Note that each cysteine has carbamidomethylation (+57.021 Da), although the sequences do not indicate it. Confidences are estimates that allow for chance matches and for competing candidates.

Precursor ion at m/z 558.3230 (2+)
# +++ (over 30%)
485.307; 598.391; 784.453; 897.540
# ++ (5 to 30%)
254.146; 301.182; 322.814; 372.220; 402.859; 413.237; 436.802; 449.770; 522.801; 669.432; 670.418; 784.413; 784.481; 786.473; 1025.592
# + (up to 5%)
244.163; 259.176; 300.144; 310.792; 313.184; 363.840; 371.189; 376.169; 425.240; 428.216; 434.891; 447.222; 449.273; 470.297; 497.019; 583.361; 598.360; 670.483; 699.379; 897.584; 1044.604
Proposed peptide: AFIDALLAGPK
Chance of being right: 0.99
Calculated monoisotopic mass: 1114.6386 Da; Intensity explained: 70%; Cleavages seen: 9 of 10; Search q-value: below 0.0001; Protein: Methylenetetrahydrofolate--tRNA-(uracil-5-)-methyltransferase TrmFO (trmFO, Q9A566); Residues: 224-234; Taxon: Caulobacter vibrioides
Peak identities: 244.163 -> y2, 301.182 -> y3, 372.220 -> y4, 413.237 -> int. IDAL, 447.222 -> b4, 449.273 -> y9++, 485.307 -> y5, 522.801 -> y10++, 598.391 -> y6, 669.432 -> y7, 784.453 -> y8, 897.540 -> y9, 1044.604 -> y10

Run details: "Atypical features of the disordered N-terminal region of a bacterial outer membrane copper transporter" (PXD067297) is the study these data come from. Taxon: Caulobacter vibrioides NA1000. Sample conditions: strain: NA1000; medium: PYE. Proteins were subjected to digestion with trypsin. MS/MS acquired on timsTOF Pro.